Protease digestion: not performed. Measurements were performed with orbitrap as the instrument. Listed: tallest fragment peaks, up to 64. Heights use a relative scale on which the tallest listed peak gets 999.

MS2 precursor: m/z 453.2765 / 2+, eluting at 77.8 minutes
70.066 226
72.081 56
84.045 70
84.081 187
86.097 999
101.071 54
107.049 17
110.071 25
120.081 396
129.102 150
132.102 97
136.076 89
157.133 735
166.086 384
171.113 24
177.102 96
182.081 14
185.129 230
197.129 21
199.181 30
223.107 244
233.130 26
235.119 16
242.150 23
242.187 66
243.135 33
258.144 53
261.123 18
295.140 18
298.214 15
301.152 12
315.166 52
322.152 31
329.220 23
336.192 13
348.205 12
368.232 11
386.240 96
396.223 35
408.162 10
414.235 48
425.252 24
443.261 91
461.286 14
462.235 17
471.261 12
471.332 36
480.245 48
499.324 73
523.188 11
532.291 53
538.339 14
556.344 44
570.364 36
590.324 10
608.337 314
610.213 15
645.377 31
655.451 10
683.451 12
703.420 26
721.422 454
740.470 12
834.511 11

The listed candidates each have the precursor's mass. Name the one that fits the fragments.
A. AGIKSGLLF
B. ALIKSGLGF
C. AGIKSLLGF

B, that is, ALIKSGLGF.

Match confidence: high
Interpreted peaks:
K-NH3 immonium 84.081
L/I immonium 86.097
F immonium 120.081
a2 157.133
y1 166.086
int. GL 171.113
b2 185.129
y2 223.107
int. IK 242.187
int. SGL 258.144
b3 298.214
int. SGLG 315.166
int. IKS 329.220
y3 336.192
int. IKSG 386.240
y5-H2O 462.235
y5 480.245
b6 570.364
y6-H2O 590.324
y6 608.337
a7 655.451
b7 683.451
y7-H2O 703.420
y7 721.422
b8 740.470
y8 834.511